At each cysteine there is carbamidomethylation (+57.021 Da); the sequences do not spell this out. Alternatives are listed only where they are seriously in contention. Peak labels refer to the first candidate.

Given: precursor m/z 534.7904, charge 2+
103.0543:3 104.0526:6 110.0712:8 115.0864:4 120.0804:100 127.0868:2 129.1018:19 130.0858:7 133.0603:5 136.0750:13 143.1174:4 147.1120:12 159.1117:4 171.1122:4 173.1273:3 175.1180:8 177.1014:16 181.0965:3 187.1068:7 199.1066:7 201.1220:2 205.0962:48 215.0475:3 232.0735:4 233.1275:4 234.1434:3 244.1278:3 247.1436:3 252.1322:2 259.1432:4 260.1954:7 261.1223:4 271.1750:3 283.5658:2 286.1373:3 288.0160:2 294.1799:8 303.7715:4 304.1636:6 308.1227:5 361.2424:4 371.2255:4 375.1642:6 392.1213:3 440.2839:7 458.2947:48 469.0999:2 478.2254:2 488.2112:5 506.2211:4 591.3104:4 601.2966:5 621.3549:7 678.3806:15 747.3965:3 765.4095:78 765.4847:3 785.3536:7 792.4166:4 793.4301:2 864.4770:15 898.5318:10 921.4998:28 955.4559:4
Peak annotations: 120.0804 = immonium F; 765.4095 = y7; 205.0962 = b2; 458.2947 = y4; 921.4998 = y9; 129.1018 = y1-H2O; 177.1014 = a2; 678.3806 = y6; 864.4770 = y8; 136.0750 = immonium Y; 147.1120 = y1; 130.0858 = y1-NH3; 621.3549 = y5; 260.1954 = y2; 440.2839 = y4-H2O; 199.1066 = int. PT; 187.1068 = int. VS; 304.1636 = b3; 308.1227 = int. SGY; 233.1275 = int. YP-CO; 159.1117 = int. VS-CO; 261.1223 = int. YP; 171.1122 = int. PT-CO; 361.2424 = y3; 244.1278 = int. GVS; 181.0965 = int. PT-H2O; 747.3965 = y7-H2O
Candidate: FGVSGYPTIK - almost certain
Formula: C51H77N11O14 | Mass error: +1.0 ppm | Explained intensity: 76% | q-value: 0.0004 | Protein match: protein disulfide-isomerase (LOC116305384, A0A6P8IV09) | Location: 92-101 | Observed mass: 1067.566 Da | Order not shown by the fragments: none

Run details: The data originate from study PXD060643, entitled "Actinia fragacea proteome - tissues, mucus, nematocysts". The origin of the sample is Actinia fragacea. Sample conditions: extract: SDT buffer protein extract, trypsin digest. The protease here was trypsin. Measurements were performed with Q Exactive HF as the instrument.